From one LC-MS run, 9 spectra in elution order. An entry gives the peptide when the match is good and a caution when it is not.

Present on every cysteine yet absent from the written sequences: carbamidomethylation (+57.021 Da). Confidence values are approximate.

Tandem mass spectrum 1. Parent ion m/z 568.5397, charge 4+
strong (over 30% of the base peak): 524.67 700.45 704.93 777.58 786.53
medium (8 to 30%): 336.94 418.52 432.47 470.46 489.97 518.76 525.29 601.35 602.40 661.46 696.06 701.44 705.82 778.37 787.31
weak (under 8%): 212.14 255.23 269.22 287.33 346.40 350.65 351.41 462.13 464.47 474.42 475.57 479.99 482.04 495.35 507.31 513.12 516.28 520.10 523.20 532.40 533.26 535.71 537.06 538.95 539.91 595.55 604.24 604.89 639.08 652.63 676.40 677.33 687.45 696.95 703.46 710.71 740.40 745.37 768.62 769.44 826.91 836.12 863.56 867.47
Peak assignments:
489.97	y9 2+
604.24	y11 2+
661.46	y12 2+
704.93	y13 2+
470.46	y13 3+
786.53	y14 2+
524.67	y14 3+
601.35	b5
700.45	b6
863.56	b7
432.47	b7 2+
777.58	y14-H2O 2+
602.40	b5 13C
701.44	b6 13C
Assignment: FRILAVYSNNDNKESNTSAK
Assignment confidence: high
Not ruled out: none in contention
Chemical formula: C97H155N29O34
Bonds covered: 6 of 19
Observed mass: 2270.130 Da
Residues the ladder does not order: F1-A5, N10-D11, N12-K20

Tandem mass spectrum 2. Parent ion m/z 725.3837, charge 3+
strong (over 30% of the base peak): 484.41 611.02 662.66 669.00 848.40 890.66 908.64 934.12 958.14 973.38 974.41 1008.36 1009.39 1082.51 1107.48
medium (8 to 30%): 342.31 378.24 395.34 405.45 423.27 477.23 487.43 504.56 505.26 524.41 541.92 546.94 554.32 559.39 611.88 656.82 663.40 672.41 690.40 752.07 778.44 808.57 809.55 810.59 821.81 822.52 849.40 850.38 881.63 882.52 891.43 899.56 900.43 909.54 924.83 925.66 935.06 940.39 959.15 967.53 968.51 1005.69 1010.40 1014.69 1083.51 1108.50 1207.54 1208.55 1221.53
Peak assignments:
559.39	y5
672.41	y6
405.45	y7 2+
967.53	y9
484.41	y9 2+
1082.51	y10
541.92	y10 2+
821.81	y15 2+
890.66	y16 2+
934.12	y17 2+
669.00	y18 3+
395.34	b4
778.44	b7
546.94	b10 2+
1207.54	b11
752.07	b14 2+
808.57	b15 2+
908.64	b17 2+
958.14	b18 2+
1014.69	b19 2+
342.31	y3-NH3
899.56	b17-H2O 2+
1005.69	b19-H2O 2+
968.51	y9 13C
1083.51	y10 13C
1208.55	b11 13C
Assignment: GLHSHFVSNIDGTHLAEVLK
Assignment confidence: very high
Not ruled out: none in contention
Chemical formula: C97H152N28O29
Bonds covered: 13 of 19
Observed mass: 2173.129 Da
Residues the ladder does not order: G1-L2, F6-V7, S8-I10, G12-T13, A16-E17

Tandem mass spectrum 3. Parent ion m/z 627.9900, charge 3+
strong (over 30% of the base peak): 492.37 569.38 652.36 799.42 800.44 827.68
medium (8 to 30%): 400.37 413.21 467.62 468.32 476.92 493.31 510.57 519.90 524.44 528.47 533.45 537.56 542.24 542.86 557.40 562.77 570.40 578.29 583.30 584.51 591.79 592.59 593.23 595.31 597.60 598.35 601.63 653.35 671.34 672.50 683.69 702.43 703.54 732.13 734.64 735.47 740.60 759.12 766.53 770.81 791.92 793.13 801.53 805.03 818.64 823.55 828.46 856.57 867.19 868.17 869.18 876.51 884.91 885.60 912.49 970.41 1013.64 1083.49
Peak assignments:
492.37	y4
652.36	y5
799.42	y6
400.37	y6 2+
912.49	y7
791.92	y13 2+
827.68	y14 2+
884.91	y15 2+
671.34	b6
970.41	b9
1083.49	b10
805.03	b14 2+
542.24	b5 or b10 2+
493.31	y4 13C
672.50	b6 13C
800.44	y6 13C
Assignment: IDANKEPTTLFCFAVR
Assignment confidence: very high
Not ruled out: none in contention
Chemical formula: C84H132N22O25S
Bonds covered: 9 of 15
Observed mass: 1880.948 Da
Residues the ladder does not order: N4-E6, P7-T9, F13-A14, V15-R16

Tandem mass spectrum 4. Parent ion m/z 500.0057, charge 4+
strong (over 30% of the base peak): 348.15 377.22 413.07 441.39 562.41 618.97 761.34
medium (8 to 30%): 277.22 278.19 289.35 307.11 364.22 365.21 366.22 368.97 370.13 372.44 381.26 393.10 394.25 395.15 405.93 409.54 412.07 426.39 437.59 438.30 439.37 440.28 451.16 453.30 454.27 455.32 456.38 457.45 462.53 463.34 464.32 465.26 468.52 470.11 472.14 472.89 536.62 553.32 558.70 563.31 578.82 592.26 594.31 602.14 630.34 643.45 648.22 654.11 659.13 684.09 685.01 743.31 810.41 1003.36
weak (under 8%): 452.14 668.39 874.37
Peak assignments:
592.26	y5
810.41	y7
441.39	y8 2+
562.41	y10 2+
618.97	y11 2+
413.07	y11 3+
648.22	b6
761.34	b7
874.37	b8
1003.36	b9
558.70	b10 2+
594.31	b11 2+
Assignment: QSDSETLLELAAFPHPNK
Assignment confidence: very high
Not ruled out: none in contention
Chemical formula: C88H137N23O30
Bonds covered: 7 of 17
Observed mass: 1995.994 Da
Residues the ladder does not order: Q1-T6, A12-F13, P14-K18

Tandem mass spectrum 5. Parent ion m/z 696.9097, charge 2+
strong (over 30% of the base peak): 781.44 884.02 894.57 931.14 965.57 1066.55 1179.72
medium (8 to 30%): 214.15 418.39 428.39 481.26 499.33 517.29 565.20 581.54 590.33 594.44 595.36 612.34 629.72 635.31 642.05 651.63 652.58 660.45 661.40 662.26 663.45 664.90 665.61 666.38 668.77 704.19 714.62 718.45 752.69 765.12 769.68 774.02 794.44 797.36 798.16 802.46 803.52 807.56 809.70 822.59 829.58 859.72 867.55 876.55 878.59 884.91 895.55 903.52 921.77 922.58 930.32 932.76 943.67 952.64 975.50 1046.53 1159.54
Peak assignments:
418.39	y4
517.29	y5
781.44	y7
894.57	y8
965.57	y9
1066.55	y10
1179.72	y11
590.33	y11 2+
214.15	b2
428.39	b4
499.33	b5
612.34	b6
975.50	b9
1046.53	b10
481.26	b5-H2O
594.44	b6-H2O
595.36	b6-NH3
876.55	b8 or y8-H2O
895.55	y8 13C
Assignment: VNITAITYVALSK
Assignment confidence: very high
Not ruled out: none in contention
Chemical formula: C64H109N15O19
Bonds covered: 8 of 12
Observed mass: 1391.805 Da
Residues the ladder does not order: V1-N2, T7-Y8, L11-K13

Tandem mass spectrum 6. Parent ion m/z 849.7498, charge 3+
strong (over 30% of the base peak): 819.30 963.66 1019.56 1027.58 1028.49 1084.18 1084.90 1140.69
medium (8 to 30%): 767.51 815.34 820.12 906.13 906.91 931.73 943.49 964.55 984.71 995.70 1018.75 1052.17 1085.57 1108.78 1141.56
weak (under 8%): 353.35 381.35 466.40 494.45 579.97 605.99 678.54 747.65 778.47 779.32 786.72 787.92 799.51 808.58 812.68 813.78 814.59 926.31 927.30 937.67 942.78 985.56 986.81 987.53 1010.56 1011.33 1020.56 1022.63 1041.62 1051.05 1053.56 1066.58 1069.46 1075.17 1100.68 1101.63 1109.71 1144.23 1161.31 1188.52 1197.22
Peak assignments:
799.51	y12 2+
906.13	y14 2+
963.66	y15 2+
1027.58	y16 2+
1084.18	y17 2+
1140.69	y18 2+
1197.22	y19 2+
381.35	b4
494.45	b5
605.99	b11 2+
1018.75	y16-H2O 2+ or y16-NH3 2+
Assignment: GPILLQDVNFLDEM(+15.99)SHFDRER
Assignment confidence: high
Not ruled out: none in contention
Chemical formula: C111H171N31O36S
Bonds covered: 8 of 20
Observed mass: 2546.228 Da
Residues the ladder does not order: G1-P2, V8-N9, F10-L11, D12-R21

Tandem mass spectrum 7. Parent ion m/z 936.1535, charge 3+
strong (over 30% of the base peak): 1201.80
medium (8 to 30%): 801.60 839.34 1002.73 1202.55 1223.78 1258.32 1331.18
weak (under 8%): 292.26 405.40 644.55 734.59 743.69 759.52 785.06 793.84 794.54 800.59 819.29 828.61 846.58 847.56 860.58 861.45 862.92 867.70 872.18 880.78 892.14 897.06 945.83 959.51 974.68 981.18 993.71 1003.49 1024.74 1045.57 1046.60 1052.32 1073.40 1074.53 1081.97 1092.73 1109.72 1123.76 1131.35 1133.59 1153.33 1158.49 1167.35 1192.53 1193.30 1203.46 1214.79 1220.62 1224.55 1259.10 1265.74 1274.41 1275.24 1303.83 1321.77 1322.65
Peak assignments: no assignments
Assignment: no confident match
Observed mass: 2805.439 Da

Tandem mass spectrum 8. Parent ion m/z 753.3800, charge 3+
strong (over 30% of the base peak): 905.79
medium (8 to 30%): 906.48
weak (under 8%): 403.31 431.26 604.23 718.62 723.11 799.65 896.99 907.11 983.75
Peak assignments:
905.79	y15 2+
604.23	y15 3+
Assignment: EYGVPDIDVFQTVDLYEKK
Assignment confidence: low
Not ruled out: none in contention
Observed mass: 2257.118 Da

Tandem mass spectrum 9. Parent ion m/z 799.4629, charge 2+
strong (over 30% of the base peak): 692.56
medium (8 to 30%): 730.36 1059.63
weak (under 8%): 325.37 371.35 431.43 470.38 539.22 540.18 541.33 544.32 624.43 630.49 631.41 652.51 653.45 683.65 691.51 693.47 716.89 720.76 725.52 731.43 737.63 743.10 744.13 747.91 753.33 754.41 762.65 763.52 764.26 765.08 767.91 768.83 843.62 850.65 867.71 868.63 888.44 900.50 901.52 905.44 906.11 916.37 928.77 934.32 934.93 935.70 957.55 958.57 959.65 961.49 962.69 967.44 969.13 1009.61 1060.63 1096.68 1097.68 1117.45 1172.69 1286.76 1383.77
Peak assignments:
631.41	y7
730.36	y8
843.62	y9
958.57	y10
1059.63	y11
1172.69	y12
1286.76	y13
1383.77	y14
692.56	y14 2+
743.10	y15 2+
539.22	b5
540.18	b5 13C
731.43	y8 13C
959.65	y10 13C
1060.63	y11 13C
Assignment: LTPNITDIVSIAAAAK
Assignment confidence: very high
Not ruled out: none in contention
Chemical formula: C71H124N18O23
Bonds covered: 9 of 15
Observed mass: 1596.911 Da
Residues the ladder does not order: S10-K16

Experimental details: Species sampled: Drosophila melanogaster. Recorded for this sample: material: whole larvae; genotype: act-Gal4, Gal80ts > UAS-Ihog-RFP; treatment: RFP-Trap pull-down of Ihog-RFP; time: 18 h transgene expression; extract: RFP-Trap immunoprecipitate. The enzyme used for digestion was trypsin. Spectra from LTQ Orbitrap Velos, fragmentation method CID. Fragment m/z values are accurate only to about 0.5.